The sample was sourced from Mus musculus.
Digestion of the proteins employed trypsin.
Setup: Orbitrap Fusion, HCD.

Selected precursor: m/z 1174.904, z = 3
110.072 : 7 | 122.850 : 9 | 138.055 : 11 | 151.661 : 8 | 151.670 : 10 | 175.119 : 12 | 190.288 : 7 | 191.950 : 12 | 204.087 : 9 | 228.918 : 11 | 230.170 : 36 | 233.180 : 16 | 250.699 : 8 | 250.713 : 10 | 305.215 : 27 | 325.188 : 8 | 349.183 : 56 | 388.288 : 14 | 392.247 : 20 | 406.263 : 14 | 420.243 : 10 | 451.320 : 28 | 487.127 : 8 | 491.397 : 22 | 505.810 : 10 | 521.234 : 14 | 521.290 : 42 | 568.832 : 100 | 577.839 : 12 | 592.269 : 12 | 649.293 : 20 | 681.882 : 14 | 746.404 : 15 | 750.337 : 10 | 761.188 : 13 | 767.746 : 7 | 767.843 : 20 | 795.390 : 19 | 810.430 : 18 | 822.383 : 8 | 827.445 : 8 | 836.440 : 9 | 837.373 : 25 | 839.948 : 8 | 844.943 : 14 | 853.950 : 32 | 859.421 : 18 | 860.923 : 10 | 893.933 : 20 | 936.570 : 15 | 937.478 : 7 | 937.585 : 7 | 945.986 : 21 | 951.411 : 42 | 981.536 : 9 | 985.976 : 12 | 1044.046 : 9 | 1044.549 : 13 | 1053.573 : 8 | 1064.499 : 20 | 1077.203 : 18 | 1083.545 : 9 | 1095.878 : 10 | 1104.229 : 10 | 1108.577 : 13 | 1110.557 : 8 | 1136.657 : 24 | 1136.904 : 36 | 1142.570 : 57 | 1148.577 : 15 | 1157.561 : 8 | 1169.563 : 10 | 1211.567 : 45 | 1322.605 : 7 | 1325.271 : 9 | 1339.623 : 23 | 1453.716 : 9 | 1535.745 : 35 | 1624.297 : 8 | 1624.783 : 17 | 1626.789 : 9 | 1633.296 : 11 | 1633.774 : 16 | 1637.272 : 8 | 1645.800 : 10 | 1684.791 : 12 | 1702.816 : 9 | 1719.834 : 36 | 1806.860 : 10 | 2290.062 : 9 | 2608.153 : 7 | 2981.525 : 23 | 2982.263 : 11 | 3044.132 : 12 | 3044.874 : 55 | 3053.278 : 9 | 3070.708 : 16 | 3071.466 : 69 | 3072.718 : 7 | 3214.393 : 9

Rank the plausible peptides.
(+304.21)-TNGK(+304.21)GS(+79.97)PEEQSPSPVQFINSTGAGDSSR (probable, 95%)

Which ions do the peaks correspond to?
[(175.12, "y1"), (349.18, "y3"), (521.23, "y5"), (592.27, "y6"), (649.29, "y7"), (750.34, "y8"), (837.37, "y9"), (951.41, "y10"), (1064.50, "y11"), (1211.57, "y12"), (1339.62, "y13"), (1535.75, "y15"), (1719.83, "y17"), (1806.86, "y18"), (2290.06, "y22"), (406.26, "b1"), (1322.61, "y13-17"), (1702.82, "y17-17"), (893.93, "b11-17^2"), (985.98, "b13-17^2"), (1083.55, "b15-18^2"), (325.19, "int. PVQ"), (305.22, "intact tag")]

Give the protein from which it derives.
Centrosomal protein of 41 kDa (Cep41, Q99NF3), residues 109 to 136.